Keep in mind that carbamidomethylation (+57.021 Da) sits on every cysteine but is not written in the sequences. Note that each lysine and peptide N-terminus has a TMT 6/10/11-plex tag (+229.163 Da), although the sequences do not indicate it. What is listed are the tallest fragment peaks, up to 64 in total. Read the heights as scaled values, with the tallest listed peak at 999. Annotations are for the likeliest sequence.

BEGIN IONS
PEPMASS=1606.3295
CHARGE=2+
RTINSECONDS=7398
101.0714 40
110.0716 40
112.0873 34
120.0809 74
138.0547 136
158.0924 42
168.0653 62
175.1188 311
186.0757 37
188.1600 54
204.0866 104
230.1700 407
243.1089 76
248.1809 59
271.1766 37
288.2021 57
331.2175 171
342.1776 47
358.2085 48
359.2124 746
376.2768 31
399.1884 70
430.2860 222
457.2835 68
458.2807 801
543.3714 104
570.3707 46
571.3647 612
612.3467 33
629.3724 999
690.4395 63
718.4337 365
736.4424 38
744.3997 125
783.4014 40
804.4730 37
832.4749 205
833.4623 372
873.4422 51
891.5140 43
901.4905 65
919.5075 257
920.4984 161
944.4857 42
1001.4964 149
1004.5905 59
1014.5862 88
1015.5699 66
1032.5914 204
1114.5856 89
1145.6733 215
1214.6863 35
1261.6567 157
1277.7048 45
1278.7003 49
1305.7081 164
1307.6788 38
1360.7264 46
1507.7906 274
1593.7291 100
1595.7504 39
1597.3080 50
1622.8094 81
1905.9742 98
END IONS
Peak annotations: imm(Q) 101.0714; imm(R-NH3) 112.0873; imm(F) 120.0809; y1-NH3 158.0924; y1 175.1188; tag ion 230.1700; int(GGQ) 243.1089; y2-NH3 271.1766; y2 288.2021; a1 331.2175; int(GGQV) 342.1776; b1 359.2124; int(PSVD) 399.1884; a2 430.2860; b2 458.2807; a3 543.3714; b3 571.3647; y6-NH3 612.3467; y6 629.3724; a4 690.4395; b4 718.4337; y7 744.3997; b5 832.4749; y8 873.4422; a6 891.5140; b6-H2O 901.4905; b6 919.5075; y9 944.4857; y10 1001.4964; a7 1004.5905; b7-H2O 1014.5862; b7-NH3 1015.5699; b7 1032.5914; y11 1114.5856; b8 1145.6733; y12 1261.6567; a9 1277.7048; a9 13C 1278.7003; b9 1305.7081; y13 1360.7264; y14 1507.7906; y15 1622.8094; y18 1905.9742
Shortlist:
1. EVIFNSLLCPSVDFVFLGAEDGGQVLR as its M+1 isotope (confidence 0.85)
Modifications: only the fixed ones; Matched intensity: 83%; Source protein: Alpha-2-macroglobulin (A2M, Q7SIH1); Neutral mass: 3210.644 Da (M+1 peak); Stretches of unproven order: P10-V12, G22-V25

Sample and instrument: The sample was obtained from Bos taurus. Experimental condition: material: serum. Digestion: trypsin. Instrument for these spectra: Q Exactive.